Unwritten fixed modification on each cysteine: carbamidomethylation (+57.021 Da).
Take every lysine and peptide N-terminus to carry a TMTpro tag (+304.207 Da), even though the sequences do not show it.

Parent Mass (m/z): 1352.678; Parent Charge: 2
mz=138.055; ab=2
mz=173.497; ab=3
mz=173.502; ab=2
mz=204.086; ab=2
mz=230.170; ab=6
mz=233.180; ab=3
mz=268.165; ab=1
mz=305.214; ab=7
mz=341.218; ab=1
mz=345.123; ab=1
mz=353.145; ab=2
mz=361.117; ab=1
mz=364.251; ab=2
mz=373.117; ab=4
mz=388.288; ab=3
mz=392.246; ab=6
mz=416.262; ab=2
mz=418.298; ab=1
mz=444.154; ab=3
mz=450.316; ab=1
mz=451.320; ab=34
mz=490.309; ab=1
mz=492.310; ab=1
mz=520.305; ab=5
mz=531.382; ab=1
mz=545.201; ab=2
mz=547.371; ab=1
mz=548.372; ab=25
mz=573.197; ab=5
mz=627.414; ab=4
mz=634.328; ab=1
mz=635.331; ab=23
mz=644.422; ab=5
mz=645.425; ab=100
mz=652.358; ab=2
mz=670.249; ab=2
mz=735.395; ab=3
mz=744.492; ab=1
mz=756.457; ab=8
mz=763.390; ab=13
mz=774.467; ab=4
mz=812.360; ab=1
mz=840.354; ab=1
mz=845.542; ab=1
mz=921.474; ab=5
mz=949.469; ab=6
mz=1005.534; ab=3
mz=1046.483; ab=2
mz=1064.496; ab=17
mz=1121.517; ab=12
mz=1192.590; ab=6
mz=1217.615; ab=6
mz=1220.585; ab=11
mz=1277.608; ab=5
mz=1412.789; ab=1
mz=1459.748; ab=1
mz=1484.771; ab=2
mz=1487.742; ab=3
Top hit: SQDQWDGVGPLPDCAEPPK
Match probability: 99%
PTMs: only the fixed ones
Share of listed intensity explained: 87%
Cleavages seen: 15 of 18
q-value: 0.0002
Precursor neutral mass: 2703.341 Da
Order not shown by the fragments: P10-L11, P12-D13, C14-A15
Peaks accounted for: 268.165 (int(GPL)), 305.214 (whole tag), 361.117 (int(CAE)), 364.251 (a_1), 373.117 (int(PDC)), 392.246 (b_1), 444.154 (int(PDCA)), 451.320 (y_1), 492.310 (a_2), 520.305 (b_2), 545.201 (int(DQWD)), 548.372 (y_2), 573.197 (int(PDCAE)), 627.414 (y_3-18), 635.331 (b_3), 645.425 (y_3), 670.249 (int(PDCAEP)), 735.395 (a_4), 756.457 (y_4-18), 763.390 (b_4), 774.467 (y_4), 921.474 (a_5), 949.469 (b_5), 1005.534 (y_6), 1046.483 (b_6-18), 1064.496 (b_6), 1121.517 (b_7), 1192.590 (a_8), 1217.615 (y_8), 1220.585 (b_8), 1277.608 (b_9), 1459.748 (a_11), 1484.771 (y_11), 1487.742 (b_11)

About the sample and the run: The biological material was derived from Rattus norvegicus. Sample details: material: whole brain. Peptides were generated by digestion with trypsin. Instrument: Orbitrap Fusion (fragmentation by HCD).